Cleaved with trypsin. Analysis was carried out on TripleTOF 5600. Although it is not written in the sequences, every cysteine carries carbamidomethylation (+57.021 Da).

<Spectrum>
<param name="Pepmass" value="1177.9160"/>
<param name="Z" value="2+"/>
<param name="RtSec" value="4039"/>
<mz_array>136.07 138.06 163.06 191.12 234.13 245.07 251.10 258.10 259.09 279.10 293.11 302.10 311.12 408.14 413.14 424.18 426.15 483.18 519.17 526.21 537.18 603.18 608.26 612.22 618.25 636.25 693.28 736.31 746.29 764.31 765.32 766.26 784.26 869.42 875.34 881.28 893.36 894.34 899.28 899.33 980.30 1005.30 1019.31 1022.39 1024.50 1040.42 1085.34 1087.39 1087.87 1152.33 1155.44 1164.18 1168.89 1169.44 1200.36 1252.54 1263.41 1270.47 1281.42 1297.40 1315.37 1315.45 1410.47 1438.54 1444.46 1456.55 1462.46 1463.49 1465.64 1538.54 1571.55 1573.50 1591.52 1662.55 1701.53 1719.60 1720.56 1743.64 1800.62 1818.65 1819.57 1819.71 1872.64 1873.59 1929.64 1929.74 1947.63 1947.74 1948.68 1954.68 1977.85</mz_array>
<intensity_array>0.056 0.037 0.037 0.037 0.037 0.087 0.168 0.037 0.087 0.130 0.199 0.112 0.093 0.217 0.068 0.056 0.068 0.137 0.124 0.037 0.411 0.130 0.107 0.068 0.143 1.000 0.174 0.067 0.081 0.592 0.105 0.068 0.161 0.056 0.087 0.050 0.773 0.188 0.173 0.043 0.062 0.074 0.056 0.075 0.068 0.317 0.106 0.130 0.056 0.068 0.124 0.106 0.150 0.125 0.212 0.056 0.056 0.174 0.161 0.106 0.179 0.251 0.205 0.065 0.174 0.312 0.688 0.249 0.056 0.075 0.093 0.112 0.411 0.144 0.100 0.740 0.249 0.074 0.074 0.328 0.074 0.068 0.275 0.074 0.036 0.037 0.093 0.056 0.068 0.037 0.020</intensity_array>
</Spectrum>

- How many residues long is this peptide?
  Peptide length = 21 residues.

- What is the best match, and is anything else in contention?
  * DYEEVGAEFDDGEDGDEGDEY | near certain, 99%

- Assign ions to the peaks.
  311.12 = y2 +EY, 426.15 = y3 +D, 483.18 = y4 +G, 612.22 = y5 +E, 784.26 = y7 +GD, 899.28 = y8 +D, 1085.34 = y10 +GE, 1200.36 = y11 +D, 1462.46 = y13 +FD, 1591.52 = y14 +E, 1662.55 = y15 +A, 1719.60 = y16 +G, 1818.65 = y17 +V, 279.10 = b2 +DY, 408.14 = b3 +E, 537.18 = b4 +E, 636.25 = b5 +V, 693.28 = b6 +G, 764.31 = b7 +A, 893.36 = b8 +E, 1040.42 = b9 +F, 1155.44 = b10 +D, 1270.47 = b11 +D, 1456.55 = b13 +GE, 1571.55 = b14 +D, 1743.64 = b16 +GD, 1872.64 = b17 +E, 1929.64 = b18 +G, 293.11 = y2-H2O, 766.26 = y7-H2O, 881.28 = y8-H2O, 1297.40 = y12-H2O, 1444.46 = y13-H2O, 1573.50 = y14-H2O, 1800.62 = y17-H2O, 519.17 = b4-H2O, 618.25 = b5-H2O, 746.29 = b7-H2O, 875.34 = b8-H2O, 1438.54 = b13-H2O, 251.10 = a2, 608.26 = a5, 1168.89 = precursor-H2O(2+), 245.07 = internal ED, 259.09 = internal EE, 302.10 = internal DGE, 136.07 = immonium Y

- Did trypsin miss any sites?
  No site was missed.

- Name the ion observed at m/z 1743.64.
  Ion: b16. m/z: 1743.64. Corresponds to the first 16 residues (DYEEVGAEFDDGEDGD), charge 1+.

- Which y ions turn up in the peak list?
  y2, y3, y4, y5, y7, y8, y10, y11, y13, y14, y15, y16 and y17.

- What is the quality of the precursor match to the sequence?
  Theory gives m/z 1177.9144; the error is then +1.4 ppm.